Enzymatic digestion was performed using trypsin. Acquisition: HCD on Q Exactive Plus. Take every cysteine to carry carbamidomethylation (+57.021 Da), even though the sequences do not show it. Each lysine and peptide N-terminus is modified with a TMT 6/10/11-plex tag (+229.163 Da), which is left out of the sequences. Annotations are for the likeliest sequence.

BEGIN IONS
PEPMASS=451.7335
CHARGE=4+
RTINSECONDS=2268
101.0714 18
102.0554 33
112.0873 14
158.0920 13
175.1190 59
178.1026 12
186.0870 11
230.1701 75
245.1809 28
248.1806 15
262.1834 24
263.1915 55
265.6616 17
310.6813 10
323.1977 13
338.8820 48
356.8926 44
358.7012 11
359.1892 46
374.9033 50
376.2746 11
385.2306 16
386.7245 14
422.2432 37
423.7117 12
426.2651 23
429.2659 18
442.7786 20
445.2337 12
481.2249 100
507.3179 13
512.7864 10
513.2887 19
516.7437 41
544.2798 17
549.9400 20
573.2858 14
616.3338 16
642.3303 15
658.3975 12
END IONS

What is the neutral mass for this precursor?
The calculation (m/z − 1.00728) × 4 returns 1802.905 Da.

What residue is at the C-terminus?
R, arginine.

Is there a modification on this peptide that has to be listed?
No, there is none to report.

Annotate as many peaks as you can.
175.1190 = y1 | 265.6616 = y4^2 | 386.7245 = y6^2 | 422.2432 = y7^2 | 544.2798 = y9^2 | 359.1892 = b4^2 | 423.7117 = b5^2 | 481.2249 = b6^2 | 516.7437 = b7^2 | 573.2858 = b8^2 | 158.0920 = y1-NH3 | 385.2306 = y3-NH3 | 513.2887 = y4-NH3 | 642.3303 = y5-NH3 | 101.0714 = Imm-Q | 102.0554 = Imm-E | 112.0873 = Imm-R-NH3 | 230.1701 = tag ion

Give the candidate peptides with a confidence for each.
SREDEDALEQARR (0.99)